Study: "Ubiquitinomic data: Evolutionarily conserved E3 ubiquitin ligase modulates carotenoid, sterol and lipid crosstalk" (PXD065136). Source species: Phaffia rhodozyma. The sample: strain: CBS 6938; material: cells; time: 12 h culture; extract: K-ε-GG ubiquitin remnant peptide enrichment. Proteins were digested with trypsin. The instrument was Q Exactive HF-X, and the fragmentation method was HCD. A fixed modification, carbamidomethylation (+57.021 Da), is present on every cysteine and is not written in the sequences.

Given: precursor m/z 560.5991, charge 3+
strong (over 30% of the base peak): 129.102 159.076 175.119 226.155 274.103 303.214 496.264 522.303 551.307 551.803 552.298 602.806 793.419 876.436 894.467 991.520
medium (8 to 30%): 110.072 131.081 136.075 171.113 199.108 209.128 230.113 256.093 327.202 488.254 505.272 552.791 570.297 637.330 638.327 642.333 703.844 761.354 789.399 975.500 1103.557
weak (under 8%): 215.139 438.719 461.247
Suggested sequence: TGDMATGAVSFHSDKR (confidence 99%)
Monoisotopic mass: 1678.7733 Da
Share of listed intensity explained: 44%
Backbone bonds with an ion: 12 of 15
Precursor neutral mass: 1678.775 Da
Residues whose order the peaks leave open: T1-G2, G7-A8, S13-D14
Labelled peaks:
175.119,y1
303.214,y2
505.272,y4
642.333,y5
789.399,y6
876.436,y7
438.719,y7^2
975.500,y8
488.254,y8^2
1103.557,y10
602.806,y11^2
638.327,y12^2
703.844,y13^2
761.354,y14^2
159.076,b2
274.103,b3
256.093,b3-18
131.081,a2
171.113,internal-AV
230.113,internal-ATG
110.072,Imm-H
Likely co-fragmented peptide: KPTGVDLYAR (2+), giving b2 226.155, b3 327.202, y4 522.303, y5 637.330, y7 793.419, y8 894.467, y9 991.520